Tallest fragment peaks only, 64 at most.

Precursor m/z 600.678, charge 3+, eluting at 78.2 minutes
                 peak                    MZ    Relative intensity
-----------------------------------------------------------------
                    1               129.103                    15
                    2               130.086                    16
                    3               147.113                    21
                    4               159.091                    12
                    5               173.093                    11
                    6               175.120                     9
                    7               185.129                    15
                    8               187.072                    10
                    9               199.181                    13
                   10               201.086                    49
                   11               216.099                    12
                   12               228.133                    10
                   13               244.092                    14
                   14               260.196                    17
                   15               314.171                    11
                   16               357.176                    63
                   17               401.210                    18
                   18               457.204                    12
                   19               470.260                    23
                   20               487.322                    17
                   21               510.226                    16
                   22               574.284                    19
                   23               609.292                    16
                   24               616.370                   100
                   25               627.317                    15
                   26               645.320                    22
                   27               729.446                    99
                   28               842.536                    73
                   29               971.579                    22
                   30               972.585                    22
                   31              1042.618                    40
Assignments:
y1-H2O+ 129.103
y1-NH3+ 130.086
y1+ 147.113
AE-CO internal 173.093
AI internal 185.129
AE internal 201.086
SQ internal 216.099
NI internal 228.133
EN internal 244.092
y2+ 260.196
IAE internal 314.171
b4-H2O+ 357.176
LLEN internal 470.260
y4+ 487.322
b6+ 574.284
y5+ 616.370
b7-H2O+ 627.317
b7+ 645.320
y6+ 729.446
y7+ 842.536
y8+ 971.579
y8+ isotope 972.585
y9+ 1042.618
Interpretation: VSTSQAAIAELLENIIK [very strong, 99%]
Mods: none; Molecular formula: C79H138N20O27; Monoisotopic mass: 1799.0040 Da; Share of listed intensity explained: 87%; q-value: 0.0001; Observed mass: 1799.012 Da; Order taken from the database: V1-A6, N14-I15

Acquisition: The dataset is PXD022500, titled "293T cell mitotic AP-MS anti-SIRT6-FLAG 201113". Organism(s): Homo sapiens. The study asks how SIRT6 and the anaphase-promoting complex (APC/C) regulate each other during mitosis. HEK293T cells stably expressing FLAG-tagged SIRT6 or an empty vector were arrested in mitosis with paclitaxel, and anti-FLAG immunoprecipitates were analysed by affinity purification mass spectrometry to find SIRT6 interaction partners. Recorded for this sample: strain: HEK293T; material: cells; treatment: paclitaxel (mitotic arrest); time: mitosis; medium: DMEM with 10% fetal bovine serum; extract: anti-FLAG immunoprecipitation, in-gel digest. enzyme=trypsin. The mass spectrometer used was Q Exactive HF, with HCD as the fragmentation method.